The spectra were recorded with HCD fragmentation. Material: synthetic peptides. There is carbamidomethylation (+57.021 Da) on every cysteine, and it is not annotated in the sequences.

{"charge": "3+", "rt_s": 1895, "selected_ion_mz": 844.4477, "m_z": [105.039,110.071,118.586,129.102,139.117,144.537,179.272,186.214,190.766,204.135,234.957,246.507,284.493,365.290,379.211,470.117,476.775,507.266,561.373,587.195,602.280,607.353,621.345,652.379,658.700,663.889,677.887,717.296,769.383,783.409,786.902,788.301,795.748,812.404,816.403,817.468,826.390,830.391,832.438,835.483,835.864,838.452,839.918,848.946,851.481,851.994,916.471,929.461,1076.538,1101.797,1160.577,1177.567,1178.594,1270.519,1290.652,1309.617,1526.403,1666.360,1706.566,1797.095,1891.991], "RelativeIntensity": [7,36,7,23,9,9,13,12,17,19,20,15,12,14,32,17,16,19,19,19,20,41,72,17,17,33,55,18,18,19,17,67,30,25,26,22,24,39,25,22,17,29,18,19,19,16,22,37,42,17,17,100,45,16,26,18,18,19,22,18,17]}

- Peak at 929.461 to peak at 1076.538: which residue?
  The spacing of 147.077 matches phenylalanine (F), whose residue mass is 147.068.

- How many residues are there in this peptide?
  Its length is 23 residues.

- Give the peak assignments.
  y2 +GK = 204.135; y5 +CTH = 602.280; y6 +D = 717.296; y7 +I = 830.391; y8 +V = 929.461; y9 +F = 1076.538; y10 +T = 1177.567; y11 +L = 1290.652; y15++ = 848.946; b4 = 379.211; b5 +Q = 507.266; b8 +KTV = 835.483; b12++ = 621.345; b13++ +L = 677.887; b16++ +TFV = 851.481; y1-H2O = 129.102; y15-H2O++ = 839.918; b8-H2O = 817.468; precursor-H2O+++ = 838.452; H immonium = 110.071

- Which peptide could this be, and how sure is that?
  {"LAGHQKTVPTAHLTFVIDCTHGK": "99%"}

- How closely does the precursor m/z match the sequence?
  Using the theoretical m/z of 844.4444, one obtains an error of +3.9 ppm.